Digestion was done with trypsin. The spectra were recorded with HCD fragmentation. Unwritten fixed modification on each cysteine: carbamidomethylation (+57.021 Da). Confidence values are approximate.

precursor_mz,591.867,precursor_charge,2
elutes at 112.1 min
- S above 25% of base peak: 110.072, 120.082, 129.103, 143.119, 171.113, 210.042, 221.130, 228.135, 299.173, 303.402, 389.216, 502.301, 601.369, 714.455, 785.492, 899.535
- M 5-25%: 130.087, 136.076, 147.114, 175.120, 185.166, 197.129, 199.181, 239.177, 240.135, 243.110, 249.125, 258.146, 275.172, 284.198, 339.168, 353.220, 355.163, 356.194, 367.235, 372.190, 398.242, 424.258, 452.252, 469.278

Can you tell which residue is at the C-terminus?
The residue is lysine (K).

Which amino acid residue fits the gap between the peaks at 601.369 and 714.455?
The separation is 113.086, consistent with leucine or isoleucine (L/I) at residue mass 113.084.

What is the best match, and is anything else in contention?
1. GLLNAIVINQK	confident, 99%

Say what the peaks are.
601.369 is y5+; 143.119 is a2+; 714.455 is y6+; 389.216 is y3+; 899.535 is y8+; 502.301 is y4+; 785.492 is y7+; 171.113 is b2+; 299.173 is internal LNA; 228.135 is internal LN; 129.103 is y1-H2O+; 243.110 is internal NQ; 275.172 is y2+; 398.242 is b4+; 284.198 is b3+; 372.190 is y3-NH3+; 452.252 is b5-NH3+; 356.194 is internal INQ; 258.146 is y2-NH3+; 147.114 is y1+; 469.278 is b5+; 130.087 is y1-NH3+

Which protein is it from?
Ornithine aminotransferase, mitochondrial (Oat, Q9VW26), residues 369 to 379.

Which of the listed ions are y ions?
y1, y2, y3, y4, y5, y6, y7 and y8.